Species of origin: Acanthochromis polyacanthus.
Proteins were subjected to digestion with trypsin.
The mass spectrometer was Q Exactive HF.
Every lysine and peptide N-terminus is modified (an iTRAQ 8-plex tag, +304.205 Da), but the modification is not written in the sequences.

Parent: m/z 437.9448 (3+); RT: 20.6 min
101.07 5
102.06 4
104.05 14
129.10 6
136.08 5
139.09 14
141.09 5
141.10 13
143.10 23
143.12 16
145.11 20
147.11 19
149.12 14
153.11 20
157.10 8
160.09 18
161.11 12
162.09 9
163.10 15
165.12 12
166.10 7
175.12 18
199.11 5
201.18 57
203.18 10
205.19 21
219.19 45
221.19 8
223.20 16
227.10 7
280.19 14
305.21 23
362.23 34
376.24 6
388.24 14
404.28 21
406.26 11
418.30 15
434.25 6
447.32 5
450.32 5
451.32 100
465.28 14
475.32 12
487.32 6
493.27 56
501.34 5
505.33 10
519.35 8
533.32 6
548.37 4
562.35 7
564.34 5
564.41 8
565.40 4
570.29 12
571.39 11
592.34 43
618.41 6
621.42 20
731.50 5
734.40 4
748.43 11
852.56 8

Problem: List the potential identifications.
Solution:
1) GMVVGIK, confident

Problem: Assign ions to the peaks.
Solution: 104.05 imm M | 305.21 intact tag | 362.23 b1 | 451.32 y1 | 465.28 a2 | 493.27 b2 | 564.34 a3 | 564.41 y2 | 592.34 b3 | 621.42 y3 | 748.43 b5